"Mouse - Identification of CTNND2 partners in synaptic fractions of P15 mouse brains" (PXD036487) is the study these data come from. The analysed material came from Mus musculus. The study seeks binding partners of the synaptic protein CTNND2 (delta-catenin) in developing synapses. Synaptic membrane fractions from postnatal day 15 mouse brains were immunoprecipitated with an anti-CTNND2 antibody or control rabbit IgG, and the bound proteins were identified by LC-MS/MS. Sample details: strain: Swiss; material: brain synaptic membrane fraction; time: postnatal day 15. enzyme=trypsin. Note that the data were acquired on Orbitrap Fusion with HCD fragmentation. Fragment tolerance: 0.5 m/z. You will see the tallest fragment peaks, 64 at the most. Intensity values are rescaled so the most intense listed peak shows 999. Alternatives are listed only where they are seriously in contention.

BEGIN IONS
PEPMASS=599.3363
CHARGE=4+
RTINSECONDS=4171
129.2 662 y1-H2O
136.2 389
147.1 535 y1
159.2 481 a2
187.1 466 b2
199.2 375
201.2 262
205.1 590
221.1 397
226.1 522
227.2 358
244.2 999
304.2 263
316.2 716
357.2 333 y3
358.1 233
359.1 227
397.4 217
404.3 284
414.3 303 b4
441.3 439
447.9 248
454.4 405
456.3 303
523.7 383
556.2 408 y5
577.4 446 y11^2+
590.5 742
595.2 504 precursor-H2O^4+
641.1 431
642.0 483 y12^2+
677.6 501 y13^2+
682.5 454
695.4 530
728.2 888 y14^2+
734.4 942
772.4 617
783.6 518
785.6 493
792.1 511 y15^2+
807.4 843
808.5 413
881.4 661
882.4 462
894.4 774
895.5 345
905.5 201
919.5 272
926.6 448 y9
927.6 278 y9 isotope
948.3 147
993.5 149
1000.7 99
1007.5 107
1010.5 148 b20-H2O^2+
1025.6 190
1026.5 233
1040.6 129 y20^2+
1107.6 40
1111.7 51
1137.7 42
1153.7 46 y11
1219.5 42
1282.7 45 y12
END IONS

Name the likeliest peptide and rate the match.
ADKVPSLTQTAENIGAELKAPLK (98%)